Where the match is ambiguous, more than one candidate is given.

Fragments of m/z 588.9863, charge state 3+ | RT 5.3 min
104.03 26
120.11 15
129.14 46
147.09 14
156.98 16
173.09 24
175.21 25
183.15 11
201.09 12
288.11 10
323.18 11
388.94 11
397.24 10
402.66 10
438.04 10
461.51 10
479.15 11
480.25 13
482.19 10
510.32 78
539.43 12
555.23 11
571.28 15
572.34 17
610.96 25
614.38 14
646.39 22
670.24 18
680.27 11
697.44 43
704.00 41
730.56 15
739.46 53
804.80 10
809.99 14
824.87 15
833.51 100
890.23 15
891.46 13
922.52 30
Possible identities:
1. VGMADANSPPKPLSKPR (prob. 99%)
Modified residues: none
Monoisotopic mass: 1763.9352 Da
Error: +1.0 ppm
Cleavages seen: 10 of 16
Precursor neutral mass: 1763.937 Da
Order not fixed by the main ion series: N7-S8, P10-K11, P12-P16
Identified fragments:
| m/z | ion |
|---|---|
| 175.21 | y1 |
| 697.44 | y6 |
| 922.52 | y8 |
| 510.32 | y9++ |
| 610.96 | y11++ |
| 646.39 | y12++ |
| 704.00 | y13++ |
| 739.46 | y14++ |
| 804.80 | y15++ |
| 833.51 | y16++ |
| 156.98 | b2 |
| 288.11 | b3 |
| 730.56 | y14-H2O++ |
| 129.14 | a2 |
| 104.03 | imm(M) |

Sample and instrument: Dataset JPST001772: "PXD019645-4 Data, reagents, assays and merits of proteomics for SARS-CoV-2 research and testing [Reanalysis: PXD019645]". The enzyme used for digestion was trypsin. Source instrument: Orbitrap Fusion Lumos. Fragments were measured at unit resolution, so match them within 0.5 m/z.